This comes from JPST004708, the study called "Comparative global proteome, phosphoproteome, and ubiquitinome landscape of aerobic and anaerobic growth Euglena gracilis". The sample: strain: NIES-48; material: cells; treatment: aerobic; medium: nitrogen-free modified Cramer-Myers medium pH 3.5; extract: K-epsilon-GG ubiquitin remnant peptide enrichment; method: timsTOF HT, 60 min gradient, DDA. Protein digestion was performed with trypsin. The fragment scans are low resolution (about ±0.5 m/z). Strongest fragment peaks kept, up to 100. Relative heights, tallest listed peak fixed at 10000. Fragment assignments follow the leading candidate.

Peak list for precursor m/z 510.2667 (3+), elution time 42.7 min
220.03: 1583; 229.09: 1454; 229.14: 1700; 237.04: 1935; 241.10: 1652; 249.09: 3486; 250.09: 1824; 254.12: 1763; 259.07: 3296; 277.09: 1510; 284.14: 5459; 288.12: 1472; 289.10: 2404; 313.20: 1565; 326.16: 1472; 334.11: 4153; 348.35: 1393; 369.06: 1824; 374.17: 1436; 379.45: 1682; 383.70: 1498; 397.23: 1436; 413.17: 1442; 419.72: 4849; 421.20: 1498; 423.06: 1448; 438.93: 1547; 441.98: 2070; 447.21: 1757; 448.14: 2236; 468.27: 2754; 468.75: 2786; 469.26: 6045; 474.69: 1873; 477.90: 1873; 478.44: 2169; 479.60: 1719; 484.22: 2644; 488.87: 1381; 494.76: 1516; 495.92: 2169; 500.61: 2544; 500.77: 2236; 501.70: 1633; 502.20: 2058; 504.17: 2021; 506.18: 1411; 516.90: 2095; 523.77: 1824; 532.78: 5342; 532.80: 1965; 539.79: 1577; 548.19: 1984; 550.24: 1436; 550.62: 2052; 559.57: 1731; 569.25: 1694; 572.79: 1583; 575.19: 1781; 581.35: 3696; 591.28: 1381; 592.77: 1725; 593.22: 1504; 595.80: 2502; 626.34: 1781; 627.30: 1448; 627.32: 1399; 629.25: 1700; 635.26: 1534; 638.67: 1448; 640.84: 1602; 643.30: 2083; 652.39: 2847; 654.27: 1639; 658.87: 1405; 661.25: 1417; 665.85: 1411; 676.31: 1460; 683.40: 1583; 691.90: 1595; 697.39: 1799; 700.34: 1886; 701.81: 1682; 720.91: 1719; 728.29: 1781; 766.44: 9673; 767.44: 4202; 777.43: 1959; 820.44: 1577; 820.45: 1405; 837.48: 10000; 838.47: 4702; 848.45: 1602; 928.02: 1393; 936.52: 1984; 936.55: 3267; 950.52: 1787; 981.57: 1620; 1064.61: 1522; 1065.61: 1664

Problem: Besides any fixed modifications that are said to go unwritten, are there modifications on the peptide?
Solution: Negative.

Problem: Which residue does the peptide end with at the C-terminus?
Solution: Lysine, i.e. K.

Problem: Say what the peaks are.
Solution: 284.14 = y2 +HK; 397.23 = y3 +L; 468.27 = y4 +A; 581.35 = y5 +L; 652.39 = y6 +A; 766.44 = y7 +N; 383.70 = y7 2+; 837.48 = y8 +A; 419.72 = y8 2+; 936.55 = y9 +V; 469.26 = y9 2+; 1064.61 = y11 +GA; 532.78 = y11 2+; 700.34 = y14 2+ +FGM; 277.09 = b2 +EF; 334.11 = b3 +G; 593.22 = b6 +MGA; 474.69 = b10 2+; 259.07 = b2-H2O; 575.19 = b6-H2O; 249.09 = a2; 767.44 = y7 M+1; 838.47 = y8 M+1

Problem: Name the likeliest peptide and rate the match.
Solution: EFGMGAVANALALHK - almost certain, 99%

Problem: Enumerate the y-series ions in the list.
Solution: y2, y3, y4, y5, y6, y7, y8, y9, y11 and y14.

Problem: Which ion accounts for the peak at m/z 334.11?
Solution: The peak at m/z 334.11 is the ion b3, which here means the first 3 residues (EFG), charge 1+.

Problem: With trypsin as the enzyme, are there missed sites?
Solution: No site was missed.

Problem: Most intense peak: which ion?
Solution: The peak at m/z 837.48 belongs to y8, i.e. the last 8 residues (ANALALHK), charge 1+.